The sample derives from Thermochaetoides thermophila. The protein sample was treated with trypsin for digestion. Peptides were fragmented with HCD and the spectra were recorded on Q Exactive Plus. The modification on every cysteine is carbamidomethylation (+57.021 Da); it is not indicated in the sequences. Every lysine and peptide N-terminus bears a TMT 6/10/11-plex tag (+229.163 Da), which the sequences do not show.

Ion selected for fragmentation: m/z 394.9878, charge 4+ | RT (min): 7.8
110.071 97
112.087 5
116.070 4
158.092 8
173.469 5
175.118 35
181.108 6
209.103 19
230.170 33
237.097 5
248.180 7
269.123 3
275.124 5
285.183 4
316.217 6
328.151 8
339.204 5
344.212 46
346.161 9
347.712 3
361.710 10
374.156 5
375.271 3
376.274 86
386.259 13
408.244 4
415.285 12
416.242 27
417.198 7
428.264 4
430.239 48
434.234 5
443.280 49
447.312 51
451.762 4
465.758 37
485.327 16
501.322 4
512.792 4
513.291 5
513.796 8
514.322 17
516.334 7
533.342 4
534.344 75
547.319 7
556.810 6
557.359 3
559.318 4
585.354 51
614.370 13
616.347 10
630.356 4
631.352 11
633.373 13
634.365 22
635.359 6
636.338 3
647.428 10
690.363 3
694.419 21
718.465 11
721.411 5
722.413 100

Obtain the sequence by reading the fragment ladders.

The precursor ion at m/z 394.9878 carries charge 4+, so its neutral mass is 1575.922 Da.

Reading the y ions from the C-terminus, with water plus a proton (19.018) as the start:
y1 376.274: +357.256 = K(+229.16)
y2 447.312: +71.038 = A
y3 534.344: +87.032 = S
y4 647.428: +113.084 = L/I
y5 718.465: +71.037 = A
Delta (MH+ - last y): 858.46 = residues left unassigned

b ladder from the N-terminus, baseline proton = 1.007:
b1 344.212: +343.205 = N with the terminal +229.16
b2 443.280: +99.068 = V
b3 514.322: +71.042 = A
b4 585.354: +71.032 = A
b5 722.413: +137.059 = H

Joining the ladders at b 722.413 and y 718.465: 137.06 = H

This spectrum was matched to NVAAHHAISAK, which has a computed mass of 1575.925 Da. Note that the steps do not separate L from I.

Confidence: 99%
Identified fragments: 376.274 (y1), 447.312 (y2), 534.344 (y3), 647.428 (y4), 718.465 (y5), 428.264 (y6^2+), 344.212 (b1), 443.280 (b2), 514.322 (b3), 585.354 (b4), 722.413 (b5), 361.710 (b5^2+), 430.239 (b6^2+), 465.758 (b7^2+), 516.334 (y3-H2O), 559.318 (y9-NH3^2+), 513.291 (b8-H2O^2+), 556.810 (b9-H2O^2+), 316.217 (a1), 415.285 (a2), 557.359 (a4), 694.419 (a5), 181.108 (internal-AH-CO), 209.103 (internal-AH), 275.124 (internal-HH), 346.161 (internal-AHH), 417.198 (internal-AAHH), 110.071 (imm H), 230.170 (tag ion)